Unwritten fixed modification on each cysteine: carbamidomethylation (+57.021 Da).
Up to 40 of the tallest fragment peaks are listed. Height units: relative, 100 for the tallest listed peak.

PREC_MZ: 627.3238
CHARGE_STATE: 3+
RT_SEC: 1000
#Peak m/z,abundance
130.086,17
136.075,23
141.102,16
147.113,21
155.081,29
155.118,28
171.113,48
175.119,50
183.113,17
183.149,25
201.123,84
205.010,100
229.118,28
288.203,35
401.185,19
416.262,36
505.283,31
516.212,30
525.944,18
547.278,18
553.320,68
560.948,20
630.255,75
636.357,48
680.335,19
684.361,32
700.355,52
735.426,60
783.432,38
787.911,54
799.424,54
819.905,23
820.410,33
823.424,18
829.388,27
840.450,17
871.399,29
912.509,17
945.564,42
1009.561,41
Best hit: [+42.0106]-KAPGVM[+15.9949]DNPLVM[+15.9949]HQLR - 0.98
PTMs: acetylation on the N-terminus, oxidation on M6 and oxidation on M12 | Calculated mass: 1878.9444 Da | Error: +2.7 ppm | Intensity explained: 59% | Species: Mus musculus | Measured neutral mass: 1878.950 Da | Residues whose order the peaks leave open: P3-N8
Labelled peaks: b1+ at 171.113 | y1+ at 175.119 | y2+ at 288.203 | int. PGVM[+15.9949] at 401.185 | y3+ at 416.262 | y8++ at 505.283 | int. PGVM[+15.9949]D at 516.212 | y4+ at 553.320 | int. PGVM[+15.9949]DN at 630.255 | y5-CH4SO+ at 636.357 | y5+ at 700.355 | y6-CH4SO+ at 735.426 | y14-CH4SO++ at 787.911 | y6+ at 799.424 | y14++ at 819.905 | y14++ 13C at 820.410 | b8+ at 871.399 | y7+ at 912.509 | y8-CH4SO+ at 945.564 | y8+ at 1009.561

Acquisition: Biological source: Mus musculus. Recorded for this sample: treatment: IgG control pull-down. Peptides were produced with trypsin as the protease. Recorded with HCD fragmentation (instrument: Q Exactive).